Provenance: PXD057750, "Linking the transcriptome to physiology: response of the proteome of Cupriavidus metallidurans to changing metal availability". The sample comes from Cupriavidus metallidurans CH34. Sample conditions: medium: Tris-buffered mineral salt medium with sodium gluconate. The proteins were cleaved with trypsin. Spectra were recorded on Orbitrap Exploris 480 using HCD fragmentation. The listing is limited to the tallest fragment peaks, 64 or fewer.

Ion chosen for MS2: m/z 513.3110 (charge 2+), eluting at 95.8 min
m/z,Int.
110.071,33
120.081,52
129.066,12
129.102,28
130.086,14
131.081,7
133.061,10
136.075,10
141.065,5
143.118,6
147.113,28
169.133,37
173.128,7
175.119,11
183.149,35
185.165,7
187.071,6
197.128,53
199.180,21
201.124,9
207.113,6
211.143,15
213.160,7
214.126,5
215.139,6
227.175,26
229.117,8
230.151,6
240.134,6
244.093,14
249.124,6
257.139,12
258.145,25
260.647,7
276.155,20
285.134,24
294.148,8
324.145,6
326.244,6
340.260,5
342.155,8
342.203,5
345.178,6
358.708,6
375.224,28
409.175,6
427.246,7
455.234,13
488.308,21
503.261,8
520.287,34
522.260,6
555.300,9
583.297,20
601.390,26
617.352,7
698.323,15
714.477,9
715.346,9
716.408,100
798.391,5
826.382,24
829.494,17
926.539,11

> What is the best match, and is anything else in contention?
VPLPVPFTR [near certain]

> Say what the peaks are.
mz,ion
175.119,y1
520.287,y4
260.647,y4++
716.408,y6
358.708,y6++
829.494,y7
926.539,y8
197.128,b2
503.261,y4-NH3
169.133,a2
120.081,immonium F
Likely interfering peptide: HFGIGADQILIVEK/3 at m/z 513.96, with y1 147.113, y2 276.155, b2 285.134, b3 342.155, y3 375.224, y4 488.308, b6 583.297, y5 601.390, b7 698.323, y6 714.477, b8 826.382